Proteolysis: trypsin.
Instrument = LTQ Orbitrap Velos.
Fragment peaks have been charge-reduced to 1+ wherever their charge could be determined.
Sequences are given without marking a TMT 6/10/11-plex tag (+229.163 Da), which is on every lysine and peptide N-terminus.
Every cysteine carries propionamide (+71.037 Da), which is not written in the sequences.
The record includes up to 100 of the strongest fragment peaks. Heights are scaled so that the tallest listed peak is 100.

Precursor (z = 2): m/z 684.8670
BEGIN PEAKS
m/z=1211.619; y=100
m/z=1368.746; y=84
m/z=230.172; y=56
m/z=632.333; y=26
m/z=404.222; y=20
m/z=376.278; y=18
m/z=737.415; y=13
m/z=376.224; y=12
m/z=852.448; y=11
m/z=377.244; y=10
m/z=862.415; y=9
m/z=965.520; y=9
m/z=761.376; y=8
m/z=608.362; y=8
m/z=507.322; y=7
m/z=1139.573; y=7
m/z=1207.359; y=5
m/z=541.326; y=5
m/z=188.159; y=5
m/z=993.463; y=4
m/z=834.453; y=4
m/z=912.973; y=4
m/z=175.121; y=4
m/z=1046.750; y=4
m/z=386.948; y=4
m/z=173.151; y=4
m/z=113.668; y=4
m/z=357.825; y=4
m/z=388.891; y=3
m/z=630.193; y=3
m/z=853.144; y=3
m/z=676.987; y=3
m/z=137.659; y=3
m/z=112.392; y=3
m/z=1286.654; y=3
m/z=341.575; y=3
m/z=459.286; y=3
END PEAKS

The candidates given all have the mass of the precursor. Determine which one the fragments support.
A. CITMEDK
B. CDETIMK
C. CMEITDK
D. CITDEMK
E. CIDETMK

Answer: E
b and y ion matches: 5 for A, 6 for B, 4 for C, 7 for D and 11 for E.

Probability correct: 0.99
Peak identities:
- whole tag, 230.172
- a1, 376.224
- y1, 376.278
- b1, 404.222
- y2, 507.322
- y3, 608.362
- b3, 632.333
- y4, 737.415
- b4, 761.376
- y5, 852.448
- b5, 862.415
- y6, 965.520
- b6, 993.463
- parent, 1368.746